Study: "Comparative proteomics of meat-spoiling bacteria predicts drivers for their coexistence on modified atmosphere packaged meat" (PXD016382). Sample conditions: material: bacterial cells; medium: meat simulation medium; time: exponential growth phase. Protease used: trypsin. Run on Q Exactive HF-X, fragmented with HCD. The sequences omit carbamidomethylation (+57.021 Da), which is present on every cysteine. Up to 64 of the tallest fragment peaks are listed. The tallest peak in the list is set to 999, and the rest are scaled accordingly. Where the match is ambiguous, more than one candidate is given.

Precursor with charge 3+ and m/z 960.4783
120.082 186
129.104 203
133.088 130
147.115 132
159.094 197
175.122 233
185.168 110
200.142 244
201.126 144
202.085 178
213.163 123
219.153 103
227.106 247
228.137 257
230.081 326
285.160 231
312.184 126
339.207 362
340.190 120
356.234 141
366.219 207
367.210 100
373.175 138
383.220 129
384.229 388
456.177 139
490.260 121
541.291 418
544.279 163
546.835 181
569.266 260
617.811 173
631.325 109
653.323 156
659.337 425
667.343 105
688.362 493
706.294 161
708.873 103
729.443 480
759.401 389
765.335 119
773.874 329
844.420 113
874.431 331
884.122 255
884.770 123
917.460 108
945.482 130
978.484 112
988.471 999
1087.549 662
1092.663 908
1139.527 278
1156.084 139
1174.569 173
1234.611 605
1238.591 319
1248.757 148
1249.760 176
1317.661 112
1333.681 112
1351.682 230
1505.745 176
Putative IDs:
* NDPELGKYWASLGDVFVNDAFGTAHR (prob. 0.99)
Formula: C130H187N35O40 | Explained intensity: 53% | Backbone bonds with an ion: 16 of 25 | Measured neutral mass: 2878.413 Da
Labelled peaks:
120.08 imm F
159.09 imm W
175.12 y1
201.13 SL internal
202.09 a2
227.11 PE internal
230.08 b2
312.18 y2
340.19 PEL internal
373.18 SLGD internal
383.22 y3
456.18 b4
541.29 y5
544.28 y10++
569.27 b5
617.81 y11++
667.34 y12++
688.36 y6
759.40 y7
773.87 b14++
844.42 y16-H2O++
874.43 y8
884.12 y24+++
988.47 y9
1087.55 y10
1156.08 y21++
1174.57 b10
1234.61 y11
1333.68 y12
1505.75 y14